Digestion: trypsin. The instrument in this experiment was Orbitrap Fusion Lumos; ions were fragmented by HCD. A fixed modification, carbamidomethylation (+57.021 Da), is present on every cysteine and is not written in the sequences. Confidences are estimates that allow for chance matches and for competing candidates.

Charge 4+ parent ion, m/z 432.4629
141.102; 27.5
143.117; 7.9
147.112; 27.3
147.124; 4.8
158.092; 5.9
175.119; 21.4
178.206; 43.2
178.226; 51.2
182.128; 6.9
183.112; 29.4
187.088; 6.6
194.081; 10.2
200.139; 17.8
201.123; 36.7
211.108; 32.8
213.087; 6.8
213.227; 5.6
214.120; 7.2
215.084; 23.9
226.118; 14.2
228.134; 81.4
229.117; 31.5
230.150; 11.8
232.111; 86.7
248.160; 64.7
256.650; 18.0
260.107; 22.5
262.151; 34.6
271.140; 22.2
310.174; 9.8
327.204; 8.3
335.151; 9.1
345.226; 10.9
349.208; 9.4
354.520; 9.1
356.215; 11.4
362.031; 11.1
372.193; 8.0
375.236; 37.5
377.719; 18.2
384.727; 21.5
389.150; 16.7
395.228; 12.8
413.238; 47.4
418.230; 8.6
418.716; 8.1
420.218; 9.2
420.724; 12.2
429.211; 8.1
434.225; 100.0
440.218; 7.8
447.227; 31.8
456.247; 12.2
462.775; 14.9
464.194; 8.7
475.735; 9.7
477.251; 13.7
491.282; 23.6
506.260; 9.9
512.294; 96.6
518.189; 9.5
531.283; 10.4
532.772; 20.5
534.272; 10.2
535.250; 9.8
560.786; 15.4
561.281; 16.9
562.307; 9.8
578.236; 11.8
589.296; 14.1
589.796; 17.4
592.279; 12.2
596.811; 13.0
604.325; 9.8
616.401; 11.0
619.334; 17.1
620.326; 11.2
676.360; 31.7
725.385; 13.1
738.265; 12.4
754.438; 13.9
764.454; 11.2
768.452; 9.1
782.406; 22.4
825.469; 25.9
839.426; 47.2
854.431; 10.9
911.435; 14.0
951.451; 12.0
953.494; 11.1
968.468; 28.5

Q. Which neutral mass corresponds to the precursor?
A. Take the m/z, subtract 1.00728, multiply what remains by 4, and you get 1725.822 Da.

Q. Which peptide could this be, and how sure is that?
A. CVEENNGVAK[GG]HISR (99%)

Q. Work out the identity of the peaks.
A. y(1) at 175.119, y(2) at 262.151, y(3) at 375.236, y(4) at 512.294, y(4)(2+) at 256.650, y(5) at 754.438, y(5)(2+) at 377.719, y(6) at 825.469, y(6)(2+) at 413.238, y(7)(2+) at 462.775, y(8)(2+) at 491.282, b(2) at 260.107, b(3) at 389.150, b(4) at 518.189, y(1)-NH3 at 158.092, y(10)-NH3(2+) at 596.811, a(2) at 232.111, internal GVA at 228.134, internal NGV at 271.140

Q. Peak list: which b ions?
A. b2, b3 and b4.